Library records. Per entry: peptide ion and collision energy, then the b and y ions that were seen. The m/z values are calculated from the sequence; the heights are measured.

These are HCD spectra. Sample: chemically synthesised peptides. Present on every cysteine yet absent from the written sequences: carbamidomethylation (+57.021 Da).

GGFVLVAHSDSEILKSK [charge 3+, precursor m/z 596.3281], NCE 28
234.145[60] = y2
262.119[300] = b3
361.187[100] = b4
362.240[30] = y3
402.745[10] = y7++
474.271[40] = b5
475.324[40] = y4
572.304[160] = y10++
588.408[40] = y5
607.822[270] = y11++
657.357[360] = y12++
713.899[999] = y13++
763.433[500] = y14++
804.483[40] = y7
836.967[60] = y15++
919.509[20] = y8
1006.542[90] = y9
1143.600[10] = y10
1214.638[10] = y11

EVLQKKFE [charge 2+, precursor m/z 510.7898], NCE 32
148.060[290] = y1
229.118[470] = b2
295.129[380] = y2
396.734[999] = y6++
423.224[490] = y3
437.263[250] = b7++
446.269[200] = y7++
551.319[679] = y4
679.377[310] = y5
792.461[739] = y6

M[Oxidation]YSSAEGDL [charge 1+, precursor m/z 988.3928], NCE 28
132.102[40] = y1
304.150[60] = y3
311.106[999] = b2
398.138[440] = b3
433.193[160] = y4
485.170[140] = b4
504.230[110] = y5
556.207[210] = b5
591.262[140] = y6
678.294[180] = y7
685.250[280] = b6
742.271[50] = b7
857.298[240] = b8